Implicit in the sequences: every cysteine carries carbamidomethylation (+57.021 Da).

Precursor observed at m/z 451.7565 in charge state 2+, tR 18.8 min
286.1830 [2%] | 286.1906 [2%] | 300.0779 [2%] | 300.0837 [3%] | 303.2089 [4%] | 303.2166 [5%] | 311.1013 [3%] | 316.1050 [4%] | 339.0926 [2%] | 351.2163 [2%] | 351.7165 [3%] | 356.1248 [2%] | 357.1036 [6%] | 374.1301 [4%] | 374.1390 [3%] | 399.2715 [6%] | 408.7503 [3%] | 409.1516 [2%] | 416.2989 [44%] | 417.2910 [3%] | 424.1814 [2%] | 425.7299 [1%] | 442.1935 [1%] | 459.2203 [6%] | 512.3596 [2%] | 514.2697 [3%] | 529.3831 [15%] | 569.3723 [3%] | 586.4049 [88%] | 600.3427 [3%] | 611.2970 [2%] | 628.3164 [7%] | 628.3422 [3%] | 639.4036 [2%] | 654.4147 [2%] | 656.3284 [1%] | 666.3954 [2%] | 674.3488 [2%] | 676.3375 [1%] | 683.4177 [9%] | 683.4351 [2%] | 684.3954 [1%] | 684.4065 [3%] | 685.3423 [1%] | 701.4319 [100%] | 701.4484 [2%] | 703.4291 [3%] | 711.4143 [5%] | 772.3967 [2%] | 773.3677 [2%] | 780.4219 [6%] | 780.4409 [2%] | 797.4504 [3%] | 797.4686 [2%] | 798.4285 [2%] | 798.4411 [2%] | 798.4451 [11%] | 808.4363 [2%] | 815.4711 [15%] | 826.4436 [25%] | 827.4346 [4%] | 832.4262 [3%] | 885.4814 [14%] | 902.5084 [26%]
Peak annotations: 303.2166 [y2], 416.2989 [y3], 529.3831 [y4], 586.4049 [y5], 701.4319 [y6], 351.2163 [y6^2], 815.4711 [y7], 374.1301 [b4], 286.1906 [y2-NH3], 399.2715 [y3-NH3], 512.3596 [y4-NH3], 569.3723 [y5-NH3], 683.4177 [y6-H2O], 684.4065 [y6-NH3], 797.4686 [y7-H2O], 798.4451 [y7-NH3], 300.0837 [b3-NH3], 356.1248 [b4-H2O], 357.1036 [b4-NH3], 902.5084 [precursor]
First choice: SNDGILKR
Probability correct: 0.99
Alternatives: none
Theoretical neutral mass: 901.4981 Da; Precursor mass error: +0.4 ppm; Matched intensity: 70%; Bonds covered: 6 of 7; Observed mass: 901.498 Da; Termini: one end was not made by the enzyme

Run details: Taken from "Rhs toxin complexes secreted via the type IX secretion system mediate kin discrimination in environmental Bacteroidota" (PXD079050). In terms of species, the sample is from Chryseobacterium nematophagum. The sample: material: culture supernatant (secreted proteins); genotype: wild type; time: overnight culture; extract: TCA precipitation. Protease: trypsin. MS used: timsTOF HT.